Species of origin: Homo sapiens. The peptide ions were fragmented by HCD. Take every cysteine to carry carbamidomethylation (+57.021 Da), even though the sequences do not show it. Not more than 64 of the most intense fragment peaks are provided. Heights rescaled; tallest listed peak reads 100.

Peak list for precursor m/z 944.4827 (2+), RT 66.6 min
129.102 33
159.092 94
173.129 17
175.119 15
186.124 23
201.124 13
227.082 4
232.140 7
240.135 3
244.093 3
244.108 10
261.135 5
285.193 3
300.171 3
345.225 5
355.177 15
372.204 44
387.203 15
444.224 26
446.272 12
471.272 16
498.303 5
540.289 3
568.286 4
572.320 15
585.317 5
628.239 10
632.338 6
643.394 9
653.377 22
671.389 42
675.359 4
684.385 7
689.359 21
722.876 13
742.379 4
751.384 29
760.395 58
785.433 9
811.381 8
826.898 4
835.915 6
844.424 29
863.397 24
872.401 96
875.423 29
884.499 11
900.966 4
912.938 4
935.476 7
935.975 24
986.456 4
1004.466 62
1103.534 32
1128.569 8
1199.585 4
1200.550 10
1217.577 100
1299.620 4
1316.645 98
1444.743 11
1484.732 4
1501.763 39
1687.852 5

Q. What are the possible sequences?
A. SLWGKVNVEDAGGETLGR (confidence 0.99)

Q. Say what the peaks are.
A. {"W immonium": 159.092, "a2": 173.129, "y1": 175.119, "GK internal": 186.124, "b2": 201.124, "y2": 232.140, "DAG internal": 244.093, "WG internal": 244.108, "GKV internal": 285.193, "LW internal": 300.171, "y3": 345.225, "WGK internal": 372.204, "b3": 387.203, "b4": 444.224, "y4": 446.272, "WGKV internal": 471.272, "b5": 572.320, "y6": 632.338, "a6": 643.394, "b6-H2O": 653.377, "b6": 671.389, "y7": 689.359, "y14++": 722.876, "y8-H2O": 742.379, "y15++": 751.384, "y8": 760.395, "b7": 785.433, "y16-NH3++": 835.915, "y16++": 844.424, "y9": 875.423, "b8": 884.499, "y17++": 900.966, "precursor-H2O++": 935.476, "precursor-NH3++": 935.975, "y10-H2O": 986.456, "y10": 1004.466, "y11": 1103.534, "b10": 1128.569, "y12-NH3": 1200.550, "y12": 1217.577, "y13-NH3": 1299.620, "y13": 1316.645, "y14": 1444.743, "y15-NH3": 1484.732, "y15": 1501.763, "y16": 1687.852}

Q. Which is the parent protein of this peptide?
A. Hemoglobin subunit gamma-2 (HBG2, P69892), residues 14 to 31 (other genes whose proteins hold it: 1).

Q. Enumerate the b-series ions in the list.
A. b2, b3, b4, b5, b6, b7, b8 and b10.